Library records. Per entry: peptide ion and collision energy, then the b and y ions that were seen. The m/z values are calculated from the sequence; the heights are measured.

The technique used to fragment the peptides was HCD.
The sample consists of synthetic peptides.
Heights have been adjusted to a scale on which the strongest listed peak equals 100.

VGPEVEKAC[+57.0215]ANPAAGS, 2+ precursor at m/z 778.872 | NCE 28
106.050	2	y1
157.097	3	b2
163.071	3	y2
234.108	8	y3
254.150	3	b3
305.146	2	y4
383.193	23	b4
402.198	100	y5
482.261	21	b5
516.241	8	y6
578.277	48	b11++
587.278	2	y7
611.304	21	b6
626.803	38	b12++
662.322	50	b13++
697.840	26	b14++
700.827	18	y14++
726.351	9	b15++
729.338	2	y15++
739.398	8	b7
810.436	12	b8
818.346	2	y9
946.441	8	y10
970.466	11	b9
1041.503	18	b10
1075.484	15	y11
1155.546	78	b11
1174.552	8	y12
1303.595	2	y13
1323.636	6	b13

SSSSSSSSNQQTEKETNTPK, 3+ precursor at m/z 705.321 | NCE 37
175.071	45	b2
244.166	100	y2
345.213	22	y3
560.304	14	y5
752.866	31	y13++
796.382	28	y14++
817.441	20	y7
839.898	33	y15++
883.414	20	y16++
926.930	20	y17++
946.484	18	y8
970.446	12	y18++
1047.532	22	y9

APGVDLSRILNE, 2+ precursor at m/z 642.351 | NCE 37
148.060	5	y1
169.097	17	b2
226.119	23	b3
262.103	9	y2
325.187	5	b4
375.187	2	y3
398.719	2	b8++
440.214	4	b5
606.833	10	y11++
644.373	5	y5
731.405	28	y6
796.431	4	b8
844.489	41	y7
909.515	3	b9
959.516	92	y8
1022.599	3	b10
1058.584	22	y9
1115.605	100	y10
1212.658	5	y11

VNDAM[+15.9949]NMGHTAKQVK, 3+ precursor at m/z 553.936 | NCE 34
147.113	33	y1
214.119	45	b2
246.181	32	y2
329.146	24	b3
337.713	2	y6++
374.240	22	y3
400.183	2	b4
406.243	6	y7++
434.754	14	y8++
500.274	13	y9++
502.335	16	y4
557.295	35	y10++
573.372	19	y5
630.813	46	y11++
666.332	73	y12++
674.420	37	y6
707.814	8	b13++
723.845	100	y13++
780.867	93	y14++
811.478	20	y7
868.500	59	y8
999.540	18	y9
1113.583	19	y10
1260.619	2	y11

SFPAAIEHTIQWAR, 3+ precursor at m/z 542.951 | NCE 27
175.119	5	y1
235.108	16	b2
432.235	2	y3
456.246	3	y7++
560.294	8	y4
577.309	5	y9++
612.828	19	y10++
648.346	19	y11++
673.378	5	y5
696.873	100	y12++
774.426	5	y6
911.485	5	y7
1040.527	3	y8
1153.611	2	y9

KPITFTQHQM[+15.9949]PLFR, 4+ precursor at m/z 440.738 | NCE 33
175.119	100	y1
218.139	2	y3++
226.155	16	b2
266.666	7	y4++
294.181	5	b5++
322.187	86	y2
339.239	19	b3
340.183	2	y5++
404.213	6	y6++
408.734	28	b7++
410.210	2	b10+++
435.271	23	y3
472.742	21	y7++
477.264	14	b8++
512.266	2	y12+++
532.324	54	y4
541.293	46	b9++
614.811	19	b10++
660.830	3	y10++
679.360	18	y5
711.353	6	y11++
807.418	6	y6
944.477	4	y7
953.520	3	b8

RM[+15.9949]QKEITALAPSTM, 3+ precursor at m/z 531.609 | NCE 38
150.058	100	y1
251.106	38	y2
304.144	4	b2
338.138	3	y3
345.174	13	b5++
401.716	13	b6++
432.202	13	b3
435.191	7	y4
487.758	22	b8++
544.300	16	b9++
560.297	6	b4
579.819	12	b10++
581.313	9	y11++
689.340	18	b5
802.424	7	b6
903.472	4	b7
974.509	5	b8
1087.593	4	b9
1158.630	7	b10

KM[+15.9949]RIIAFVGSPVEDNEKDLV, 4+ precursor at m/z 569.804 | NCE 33
118.086	57	y1
231.170	33	y2
273.165	1	b4++
276.138	1	b2
329.707	1	b5++
344.872	1	b9+++
365.226	5	b6++
373.883	1	b10+++
406.234	3	b11+++
438.760	24	b7++
439.257	13	b12+++
474.292	25	y4
481.227	1	y8++
482.271	6	b13+++
488.294	23	b8++
516.805	27	b9++
530.761	2	y9++
545.323	3	b4
560.321	100	b10++
579.288	2	y10++
603.335	5	y5
608.847	7	b11++
658.381	12	b12++
682.682	6	b18+++
717.378	5	y6
720.377	2	b19+++
722.903	2	b13++
729.444	2	b6
780.416	2	b14++
832.405	6	y7
876.512	4	b7
901.959	2	b16++
961.447	9	y8
975.581	3	b8
1023.520	2	b18++
1032.602	2	b9
1119.634	2	b10

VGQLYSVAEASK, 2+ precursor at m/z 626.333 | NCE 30
147.113	12	y1
157.097	15	b2
234.145	10	y2
285.156	97	b3
305.182	18	y3
398.240	14	b4
427.716	3	y8++
434.225	15	y4
505.262	31	y5
548.288	3	y10++
561.303	6	b5
604.330	19	y6
648.335	2	b6
691.362	71	y7
854.425	100	y8
967.509	48	y9
1095.568	3	y10
1152.589	20	y11

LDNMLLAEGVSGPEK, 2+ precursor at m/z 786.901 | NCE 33
147.113	7	y1
229.118	18	b2
276.155	1	y2
337.179	2	y7++
343.161	78	b3
373.208	21	y3
430.230	40	y4
474.202	36	b4
517.262	52	y5
587.286	18	b5
616.330	9	y6
673.352	45	y7
700.370	4	b6
771.407	1	b7
802.394	39	y8
873.431	100	y9
900.450	1	b8
957.471	1	b9
986.515	100	y10
1056.539	1	b10
1099.599	44	y11
1230.640	8	y12
1344.683	3	y13
1459.710	2	y14

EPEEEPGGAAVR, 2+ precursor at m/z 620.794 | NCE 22
175.119	4	y1
227.103	1	b2
265.656	1	y6++
274.187	3	y2
314.182	4	y7++
345.224	5	y3
356.145	1	b3
378.704	1	y8++
416.262	2	y4
443.225	1	y9++
473.283	3	y5
485.188	1	b4
507.746	3	y10++
530.305	3	y6
556.273	3	y11++
614.230	4	b5
627.357	100	y7
711.283	1	b6
756.400	12	y8
885.442	3	y9
896.363	1	b9
1014.485	2	y10
1066.469	1	b11

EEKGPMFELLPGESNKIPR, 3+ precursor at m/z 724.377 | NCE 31
175.119	2	y1
257.179	1	y4++
259.092	2	b2
272.172	13	y2
314.200	1	y5++
357.716	2	y6++
385.256	5	y3
387.187	2	b3
410.189	1	b7++
422.238	2	y7++
444.209	4	b4
450.749	5	y8++
474.710	7	b8++
499.275	100	y9++
513.351	3	y4
531.252	4	b9++
541.262	1	b5
555.817	8	y10++
587.794	1	b10++
612.359	1	y11++
627.394	3	y5
672.302	3	b6
676.880	1	y12++
714.426	9	y6
750.414	2	y13++
815.935	1	y14++
819.371	2	b7
843.468	3	y7
864.461	3	y15++
892.972	5	y16++
900.490	11	y8
948.413	9	b8
957.019	2	y17++
997.543	84	y9
1061.497	9	b9
1110.627	5	y10
1174.581	4	b10
1223.711	2	y11
1352.753	1	y12

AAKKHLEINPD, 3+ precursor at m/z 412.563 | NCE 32
134.045	3	y1
143.081	13	b2
200.139	4	b4++
231.098	100	y2
271.176	2	b3
325.211	6	b6++
389.732	26	b7++
399.271	4	b4
446.274	33	b8++
503.296	37	b9++
536.330	3	b5
649.414	6	b6
778.457	17	b7
891.541	8	b8

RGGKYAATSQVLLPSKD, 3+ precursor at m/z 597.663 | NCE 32
134.045	1	y1
223.616	1	y4++
262.140	22	y2
271.151	1	b3
281.658	2	b5++
317.177	4	b6++
349.172	11	y3
352.696	5	b7++
399.246	5	b4
403.219	3	b8++
446.225	100	y4
446.735	5	b9++
510.765	23	b10++
544.303	2	y10++
559.309	29	y5
560.299	40	b11++
562.310	5	b5
615.340	1	y12++
616.841	22	b12++
633.347	7	b6
672.393	19	y6
673.383	13	b13++
704.384	9	b7
721.909	1	b14++
771.461	12	y7
805.432	5	b8
892.464	3	b9
899.520	3	y8
986.552	6	y9
1020.522	4	b10
1087.599	4	y10
1119.591	3	b11
1158.636	1	y11
1232.675	2	b12
1345.759	1	b13